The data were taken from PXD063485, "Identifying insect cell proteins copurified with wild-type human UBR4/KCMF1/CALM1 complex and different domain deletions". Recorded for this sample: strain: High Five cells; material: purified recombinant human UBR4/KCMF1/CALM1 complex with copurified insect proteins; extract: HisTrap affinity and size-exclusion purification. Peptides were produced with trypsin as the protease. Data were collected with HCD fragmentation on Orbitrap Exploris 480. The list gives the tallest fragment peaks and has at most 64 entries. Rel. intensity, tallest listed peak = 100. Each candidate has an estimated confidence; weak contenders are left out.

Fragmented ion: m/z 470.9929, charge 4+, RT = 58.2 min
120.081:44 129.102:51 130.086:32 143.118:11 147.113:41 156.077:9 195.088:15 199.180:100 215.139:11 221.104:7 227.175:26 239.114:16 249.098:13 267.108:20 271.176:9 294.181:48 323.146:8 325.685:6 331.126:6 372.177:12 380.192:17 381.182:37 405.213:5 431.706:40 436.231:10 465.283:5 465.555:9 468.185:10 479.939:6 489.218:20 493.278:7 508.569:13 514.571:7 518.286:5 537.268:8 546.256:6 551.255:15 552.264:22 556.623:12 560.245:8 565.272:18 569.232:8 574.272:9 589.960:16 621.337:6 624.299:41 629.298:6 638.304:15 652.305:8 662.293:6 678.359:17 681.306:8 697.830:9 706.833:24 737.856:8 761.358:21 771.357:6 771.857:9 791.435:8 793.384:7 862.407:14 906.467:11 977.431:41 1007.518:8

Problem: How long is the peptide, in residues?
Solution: 17 residues long.

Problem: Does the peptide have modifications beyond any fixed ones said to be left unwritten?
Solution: Yes. Modification entry: deamidation on N10.

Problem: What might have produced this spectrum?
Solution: ILLEHGAGIN[Deamidated]THSNEFK
Estimated confidence: near certain, 99%

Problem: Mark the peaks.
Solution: 120.081 [imm(F)], 129.102 [y1-H2O], 130.086 [y1-NH3], 147.113 [y1], 195.088 [int HG], 199.180 [a2], 221.104 [int TH-H2O], 227.175 [b2], 239.114 [int TH], 249.098 [int EH-H2O], 267.108 [int EH], 294.181 [y2], 323.146 [int HGAG], 331.126 [int SNE], 372.177 [y6-H2O++], 380.192 [int LEH], 381.182 [y6++], 405.213 [y3-H2O], 431.706 [y7++], 468.185 [int HSNE], 489.218 [y8++], 493.278 [int LLEH], 514.571 [y14+++], 537.268 [y4], 552.264 [y15+++], 565.272 [y10-H2O++], 574.272 [y10++], 589.960 [y16+++], 624.299 [y5], 629.298 [y12-H2O++], 638.304 [y12++], 697.830 [y13-H2O++], 706.833 [y13++], 761.358 [y6], 771.357 [y14++], 771.857 [y14++ M+1], 791.435 [b8], 862.407 [y7], 977.431 [y8]

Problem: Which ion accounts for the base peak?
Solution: The peak at m/z 199.180 belongs to a2, i.e. the first 2 residues (IL), charge 1+, minus CO.